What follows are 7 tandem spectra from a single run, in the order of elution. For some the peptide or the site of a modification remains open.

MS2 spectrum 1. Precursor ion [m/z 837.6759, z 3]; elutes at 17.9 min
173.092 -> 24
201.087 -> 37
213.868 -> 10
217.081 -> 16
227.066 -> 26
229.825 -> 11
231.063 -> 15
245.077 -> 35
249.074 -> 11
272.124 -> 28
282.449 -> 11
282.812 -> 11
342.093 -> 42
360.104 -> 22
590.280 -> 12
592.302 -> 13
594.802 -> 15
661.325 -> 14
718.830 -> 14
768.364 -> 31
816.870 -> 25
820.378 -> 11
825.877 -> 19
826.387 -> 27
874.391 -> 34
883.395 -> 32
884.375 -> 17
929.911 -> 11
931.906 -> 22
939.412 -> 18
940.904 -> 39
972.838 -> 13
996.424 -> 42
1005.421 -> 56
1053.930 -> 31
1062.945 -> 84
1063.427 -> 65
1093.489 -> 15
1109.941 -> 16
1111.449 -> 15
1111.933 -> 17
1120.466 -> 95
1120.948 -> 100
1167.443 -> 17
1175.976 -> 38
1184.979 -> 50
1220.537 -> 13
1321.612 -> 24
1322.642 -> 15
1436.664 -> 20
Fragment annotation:
ion	m/z
y_2	249.074
y_10	1321.612
y_10 2+	661.325
y_11	1436.664
y_11 2+	718.830
y_12 2+	768.364
y_13 2+	825.877
y_14 2+	883.395
y_15 2+	940.904
y_16 2+	1005.421
y_17 2+	1062.945
y_18 2+	1120.466
y_19 2+	1184.979
b_3	272.124
y_2-H2O	231.063
y_3-H2O	360.104
y_13-H2O 2+	816.870
y_14-H2O 2+	874.391
y_15-H2O 2+	931.906
y_16-H2O 2+	996.424
y_17-H2O 2+	1053.930
y_18-H2O 2+	1111.449
y_18-NH3 2+	1111.933
y_19-H2O 2+	1175.976
int. AE-CO	173.092
int. AE	201.087
int. DT	217.081
int. ED-H2O	227.066
int. ED	245.077
Peptide call: AAEDDEDDDVDTK(gg)KQKTDEDD - tentative or AAEDDEDDDVDTKKQK(gg)TDEDD - speculative or AAEDDEDDDVDTKK(gg)QKTDEDD - speculative
These differ only in where the modification sits.

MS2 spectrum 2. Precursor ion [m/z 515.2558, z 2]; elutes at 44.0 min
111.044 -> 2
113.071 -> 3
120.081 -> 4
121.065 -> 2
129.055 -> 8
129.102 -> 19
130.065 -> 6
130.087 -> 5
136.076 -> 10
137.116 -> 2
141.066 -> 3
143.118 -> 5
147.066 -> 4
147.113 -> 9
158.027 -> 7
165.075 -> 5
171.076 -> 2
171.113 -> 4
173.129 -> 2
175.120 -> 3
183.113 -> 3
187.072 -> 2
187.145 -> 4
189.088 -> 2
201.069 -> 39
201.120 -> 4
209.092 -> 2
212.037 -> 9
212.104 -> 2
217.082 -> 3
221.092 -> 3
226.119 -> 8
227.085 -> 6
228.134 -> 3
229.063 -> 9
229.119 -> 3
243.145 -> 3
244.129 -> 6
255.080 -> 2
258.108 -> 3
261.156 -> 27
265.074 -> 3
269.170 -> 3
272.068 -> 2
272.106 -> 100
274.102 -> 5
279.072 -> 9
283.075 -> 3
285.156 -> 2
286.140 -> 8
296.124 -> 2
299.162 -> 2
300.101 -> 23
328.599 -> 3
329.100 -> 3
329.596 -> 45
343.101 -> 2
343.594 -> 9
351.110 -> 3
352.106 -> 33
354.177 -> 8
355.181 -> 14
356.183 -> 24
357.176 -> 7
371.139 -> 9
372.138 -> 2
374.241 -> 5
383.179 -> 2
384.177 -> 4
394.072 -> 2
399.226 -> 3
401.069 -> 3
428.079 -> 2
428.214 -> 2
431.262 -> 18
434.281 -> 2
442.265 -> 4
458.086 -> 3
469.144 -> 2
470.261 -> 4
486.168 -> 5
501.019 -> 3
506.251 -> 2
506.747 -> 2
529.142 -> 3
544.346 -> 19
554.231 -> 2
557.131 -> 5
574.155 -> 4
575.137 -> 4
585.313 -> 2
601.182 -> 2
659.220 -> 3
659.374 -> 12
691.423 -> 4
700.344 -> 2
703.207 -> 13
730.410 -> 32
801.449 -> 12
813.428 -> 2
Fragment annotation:
ion	m/z
y_1	147.113
y_2	261.156
y_3	374.241
y_4	431.262
y_5	544.346
y_6	659.374
y_7	730.410
y_8	801.449
b_2	300.101
b_3	371.139
b_4	486.168
y_1-H2O	129.102
y_1-NH3	130.087
y_2-H2O	243.145
y_2-NH3	244.129
a_1	201.069
a_2	272.106
p-H2O 2+	506.251
p-NH3 2+	506.747
int. LG-CO	143.118
int. LG	171.113
int. AD	187.072
int. LN	228.134
int. DL	229.119
int. AAD	258.108
int. GLN	285.156
int. DLG	286.140
int. ADLG	357.176
int. DLGL	399.226
Peptide call: C[+125.0477]AADLGLNK - good

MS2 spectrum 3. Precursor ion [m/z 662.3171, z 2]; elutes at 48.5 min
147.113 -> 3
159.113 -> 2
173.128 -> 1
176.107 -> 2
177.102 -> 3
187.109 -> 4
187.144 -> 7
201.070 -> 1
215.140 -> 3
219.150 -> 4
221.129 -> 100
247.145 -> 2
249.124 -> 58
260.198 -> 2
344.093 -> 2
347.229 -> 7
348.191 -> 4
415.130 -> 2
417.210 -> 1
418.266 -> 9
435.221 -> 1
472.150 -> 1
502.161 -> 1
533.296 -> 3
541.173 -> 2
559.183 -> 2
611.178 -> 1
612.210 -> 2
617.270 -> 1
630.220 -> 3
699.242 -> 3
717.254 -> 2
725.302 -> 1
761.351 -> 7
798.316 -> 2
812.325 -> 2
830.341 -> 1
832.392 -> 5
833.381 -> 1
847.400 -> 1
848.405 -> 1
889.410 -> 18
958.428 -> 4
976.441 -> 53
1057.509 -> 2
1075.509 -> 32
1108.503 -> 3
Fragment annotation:
ion	m/z
y_1	147.113
y_2	260.198
y_3	347.229
y_4	418.266
y_5	533.296
y_6	761.351
y_7	832.392
y_8	889.410
y_9	976.441
y_10	1075.509
b_2	249.124
b_3	348.191
b_4	435.221
y_9-H2O	958.428
y_10-H2O	1057.509
b_4-H2O	417.210
a_2	221.129
int. VS-CO	159.113
int. VS	187.109
int. FV-CO	219.150
int. FV	247.145
int. C[+125.0477]D	344.093
int. AC[+125.0477]D	415.130
int. GAC[+125.0477]D	472.150
int. C[+125.0477]DAS	502.161
Peptide call: TFVSGAC[+125.0477]DASIK - good

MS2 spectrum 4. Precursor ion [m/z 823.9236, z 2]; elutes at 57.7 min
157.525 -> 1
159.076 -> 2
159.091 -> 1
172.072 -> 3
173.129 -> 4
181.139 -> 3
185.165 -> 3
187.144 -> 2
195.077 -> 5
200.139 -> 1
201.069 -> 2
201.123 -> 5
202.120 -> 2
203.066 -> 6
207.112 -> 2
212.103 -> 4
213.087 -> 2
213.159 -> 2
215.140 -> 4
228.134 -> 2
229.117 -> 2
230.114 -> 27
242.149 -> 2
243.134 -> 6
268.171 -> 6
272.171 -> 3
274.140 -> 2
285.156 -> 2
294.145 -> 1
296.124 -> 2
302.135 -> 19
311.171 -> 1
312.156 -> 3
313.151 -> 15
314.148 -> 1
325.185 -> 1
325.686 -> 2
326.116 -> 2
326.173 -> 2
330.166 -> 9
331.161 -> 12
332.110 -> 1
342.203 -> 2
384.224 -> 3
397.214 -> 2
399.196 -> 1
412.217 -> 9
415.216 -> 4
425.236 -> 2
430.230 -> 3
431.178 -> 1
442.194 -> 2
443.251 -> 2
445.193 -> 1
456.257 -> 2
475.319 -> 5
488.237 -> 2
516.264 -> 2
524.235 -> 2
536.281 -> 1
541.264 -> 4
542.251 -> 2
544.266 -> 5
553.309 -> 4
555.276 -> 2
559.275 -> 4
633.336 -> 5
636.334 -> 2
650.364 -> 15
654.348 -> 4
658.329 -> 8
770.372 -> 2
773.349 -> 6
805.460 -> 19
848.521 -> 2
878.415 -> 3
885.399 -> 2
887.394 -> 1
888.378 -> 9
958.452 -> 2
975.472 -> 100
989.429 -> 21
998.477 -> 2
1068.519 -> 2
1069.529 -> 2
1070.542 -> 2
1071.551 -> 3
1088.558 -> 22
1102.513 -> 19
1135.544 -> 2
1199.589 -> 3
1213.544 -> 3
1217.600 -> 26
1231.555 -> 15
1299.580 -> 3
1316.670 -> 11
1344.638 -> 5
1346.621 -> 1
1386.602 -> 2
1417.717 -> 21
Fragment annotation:
ion	m/z
y_2	272.171
y_4	456.257
y_5	553.309
y_6	650.364
y_7	878.415
y_8	975.472
y_8 2+	488.237
y_9	1088.558
y_10	1217.600
y_11	1316.670
y_12	1417.717
b_2	230.114
b_3	331.161
b_4	430.230
b_5	559.275
y_5-NH3	536.281
y_6-NH3	633.336
y_8-NH3	958.452
y_9-H2O	1070.542
y_10-H2O	1199.589
b_2-H2O	212.103
b_2-NH3	213.087
b_3-H2O	313.151
b_4-H2O	412.217
b_5-H2O	541.264
b_5-NH3	542.251
b_6-H2O	654.348
a_2	202.120
int. TV-CO	173.129
int. TV	201.123
int. EL-CO	215.140
int. VE	229.117
int. EL	243.134
int. TVE-H2O	312.156
int. PC[+125.0477]	326.116
int. TVE	330.166
int. VEL	342.203
int. TVEL	443.251
Peptide call: TQTVELPC[+125.0477]PPPSPR - good

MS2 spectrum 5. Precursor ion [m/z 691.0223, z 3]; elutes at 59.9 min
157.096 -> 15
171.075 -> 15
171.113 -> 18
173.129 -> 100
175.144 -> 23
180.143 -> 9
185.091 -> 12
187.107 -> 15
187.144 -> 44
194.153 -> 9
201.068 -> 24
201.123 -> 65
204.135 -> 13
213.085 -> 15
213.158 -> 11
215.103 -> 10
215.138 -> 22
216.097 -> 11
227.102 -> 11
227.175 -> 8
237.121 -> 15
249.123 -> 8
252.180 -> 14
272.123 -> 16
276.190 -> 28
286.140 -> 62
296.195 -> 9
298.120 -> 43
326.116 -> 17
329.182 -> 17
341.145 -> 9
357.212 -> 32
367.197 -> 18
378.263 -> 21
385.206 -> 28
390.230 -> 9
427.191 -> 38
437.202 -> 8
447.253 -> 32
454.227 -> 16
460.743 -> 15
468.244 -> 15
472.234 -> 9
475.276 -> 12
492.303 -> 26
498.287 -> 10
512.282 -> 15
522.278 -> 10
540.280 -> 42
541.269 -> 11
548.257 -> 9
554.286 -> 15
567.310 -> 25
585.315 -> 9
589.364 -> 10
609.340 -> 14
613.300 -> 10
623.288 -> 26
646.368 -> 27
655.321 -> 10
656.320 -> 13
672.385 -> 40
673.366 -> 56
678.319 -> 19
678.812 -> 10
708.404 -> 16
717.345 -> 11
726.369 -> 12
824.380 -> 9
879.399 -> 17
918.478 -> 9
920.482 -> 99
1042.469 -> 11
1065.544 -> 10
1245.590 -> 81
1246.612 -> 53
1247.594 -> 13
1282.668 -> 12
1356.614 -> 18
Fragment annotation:
ion	m/z
y_2	204.135
y_3	367.197
y_4	609.340
y_5	708.404
y_7	920.482
y_7 2+	460.743
y_9	1245.590
y_9 2+	623.288
b_2	171.113
b_3	286.140
b_4	385.206
b_5	498.287
b_6	585.315
y_2-NH3	187.107
y_10-NH3	1356.614
y_10-H2O 2+	678.319
y_10-NH3 2+	678.812
b_6-H2O	567.310
a_4	357.212
int. GDV	272.123
int. SIQ	329.182
int. PC[+125.0477]PDVK[+114.0429]	879.399
Peptide call: LGDVISIQPC[+125.0477]PDVK[+114.0429]YGK - good

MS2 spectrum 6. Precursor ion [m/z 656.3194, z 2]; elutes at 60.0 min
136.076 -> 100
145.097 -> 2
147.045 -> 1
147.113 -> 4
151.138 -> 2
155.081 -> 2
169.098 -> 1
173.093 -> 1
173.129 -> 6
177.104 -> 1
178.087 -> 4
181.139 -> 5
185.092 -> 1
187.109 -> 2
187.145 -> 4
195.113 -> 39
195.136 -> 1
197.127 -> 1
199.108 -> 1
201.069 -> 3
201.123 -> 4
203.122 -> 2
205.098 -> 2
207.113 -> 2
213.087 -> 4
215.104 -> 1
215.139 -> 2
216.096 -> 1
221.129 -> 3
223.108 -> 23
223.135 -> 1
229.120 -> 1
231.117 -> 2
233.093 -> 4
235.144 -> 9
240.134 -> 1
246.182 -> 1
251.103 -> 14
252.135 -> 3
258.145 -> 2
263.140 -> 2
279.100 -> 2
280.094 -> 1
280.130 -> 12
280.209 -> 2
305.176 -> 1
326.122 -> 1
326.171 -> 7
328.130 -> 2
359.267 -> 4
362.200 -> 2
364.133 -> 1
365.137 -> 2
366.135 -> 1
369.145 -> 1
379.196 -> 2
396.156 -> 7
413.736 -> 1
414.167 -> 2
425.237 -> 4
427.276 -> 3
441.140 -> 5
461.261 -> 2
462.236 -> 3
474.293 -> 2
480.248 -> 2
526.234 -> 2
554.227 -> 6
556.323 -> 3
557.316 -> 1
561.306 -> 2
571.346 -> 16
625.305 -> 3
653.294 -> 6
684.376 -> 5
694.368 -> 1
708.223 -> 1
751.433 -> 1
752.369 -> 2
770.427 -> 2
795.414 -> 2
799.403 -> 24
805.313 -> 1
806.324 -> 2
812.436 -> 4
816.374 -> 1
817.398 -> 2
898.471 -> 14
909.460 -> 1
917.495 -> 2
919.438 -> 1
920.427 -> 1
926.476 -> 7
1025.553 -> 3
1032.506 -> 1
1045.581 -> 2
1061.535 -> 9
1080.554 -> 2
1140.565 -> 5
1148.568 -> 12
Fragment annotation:
ion	m/z
y_1	147.113
y_2	246.182
y_3	359.267
y_4	474.293
y_5	571.346
y_6	799.403
y_7	898.471
y_8	1061.535
y_9	1148.568
b_2	251.103
b_3	414.167
b_2-H2O	233.093
b_3-H2O	396.156
a_2	223.108
int. PD-CO	185.092
int. DL-CO	201.123
int. PD	213.087
int. DL	229.120
int. YV-CO	235.144
int. YV	263.140
int. PDL	326.171
int. VC[+125.0477]	328.130
int. C[+125.0477]PDL	554.227
imm. Y	136.076
Peptide call: YSYVC[+125.0477]PDLVK - good

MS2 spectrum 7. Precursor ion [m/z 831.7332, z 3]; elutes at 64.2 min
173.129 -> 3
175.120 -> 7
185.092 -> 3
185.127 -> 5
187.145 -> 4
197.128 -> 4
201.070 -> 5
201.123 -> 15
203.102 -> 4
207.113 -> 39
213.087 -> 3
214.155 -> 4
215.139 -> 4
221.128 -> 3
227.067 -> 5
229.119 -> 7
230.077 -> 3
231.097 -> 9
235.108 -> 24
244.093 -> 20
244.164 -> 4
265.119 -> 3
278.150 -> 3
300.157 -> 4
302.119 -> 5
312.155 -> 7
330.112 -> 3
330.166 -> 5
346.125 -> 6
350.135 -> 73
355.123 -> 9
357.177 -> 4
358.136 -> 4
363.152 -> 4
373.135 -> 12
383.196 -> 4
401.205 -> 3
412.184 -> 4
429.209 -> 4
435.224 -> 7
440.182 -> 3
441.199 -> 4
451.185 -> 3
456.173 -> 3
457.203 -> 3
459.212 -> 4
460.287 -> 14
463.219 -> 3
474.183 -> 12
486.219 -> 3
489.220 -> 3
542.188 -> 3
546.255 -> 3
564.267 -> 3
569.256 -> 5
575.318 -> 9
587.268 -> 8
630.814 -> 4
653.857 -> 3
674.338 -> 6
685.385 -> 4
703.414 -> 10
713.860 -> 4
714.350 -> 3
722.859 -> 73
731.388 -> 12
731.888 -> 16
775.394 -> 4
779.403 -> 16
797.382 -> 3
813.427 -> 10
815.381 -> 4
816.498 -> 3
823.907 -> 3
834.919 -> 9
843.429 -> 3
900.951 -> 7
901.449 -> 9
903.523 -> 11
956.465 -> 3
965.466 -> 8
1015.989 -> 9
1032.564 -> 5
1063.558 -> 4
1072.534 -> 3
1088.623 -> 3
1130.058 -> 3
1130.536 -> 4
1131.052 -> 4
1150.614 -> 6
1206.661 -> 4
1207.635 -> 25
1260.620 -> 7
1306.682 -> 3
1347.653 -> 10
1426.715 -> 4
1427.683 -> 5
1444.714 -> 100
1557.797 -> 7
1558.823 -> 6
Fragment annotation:
ion	m/z
y_1	175.120
y_4	460.287
y_5	575.318
y_6	703.414
y_7	816.498
y_8	903.523
y_9	1032.564
y_10	1260.620
y_10 2+	630.814
y_11	1347.653
y_11 2+	674.338
y_12	1444.714
y_12 2+	722.859
y_13	1557.797
y_13 2+	779.403
y_14 2+	843.429
y_15 2+	900.951
y_16 2+	965.466
y_17 2+	1015.989
y_18 2+	1072.534
y_19 2+	1130.058
b_2	235.108
b_3	350.135
b_4	463.219
b_5	564.267
y_12-H2O	1426.715
y_12-NH3	1427.683
y_12-H2O 2+	713.860
y_12-NH3 2+	714.350
y_14-NH3 2+	834.919
y_16-H2O 2+	956.465
b_5-H2O	546.255
a_2	207.113
a_4	435.224
int. SL-CO	173.129
int. PS	185.092
int. IA	185.127
int. LT-CO	187.145
int. LT-H2O	197.128
int. SL	201.123
int. TE-CO	203.102
int. TE-H2O	213.087
int. LT	215.139
int. DL	229.119
int. TE	231.097
int. DQ	244.093
int. ADL	300.157
int. DLT-H2O	312.155
int. DLT	330.166
int. TED	346.125
int. EDQ-H2O	355.123
int. DQL	357.177
int. EDQ	373.135
int. ADLT	401.205
int. DLTE	459.212
int. TEDQ	474.183
int. EDQL	486.219
y_15 2+ 13C	901.449
Peptide call: YADLTEDQLPSC[+125.0477]ESLKDTIAR - good

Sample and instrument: The sample comes from Homo sapiens. The study asks how cells tolerate RNA damage caused by the chemotherapeutic nucleoside analogue azacytidine, and identifies RNF25 as a resistance factor and GCN1/GCN2 as mediators of the integrated stress response. Triple-SILAC-labelled HAP1 cells of different genotypes (control AAVS, RNF25, GCN1 or GCN2 knockout) were treated with cytidine or azacytidine for 4 hours. Labels were pooled, and ubiquitylome (diGly) and phosphoproteome enrichments were analysed. Recorded for this sample: strain: HAP1; material: cells; dose: 5 µM; time: 4 hours; extract: diGly (ubiquitin remnant) peptide enrichment. Digest: trypsin. Which instrument and fragmentation? Q Exactive Plus and HCD.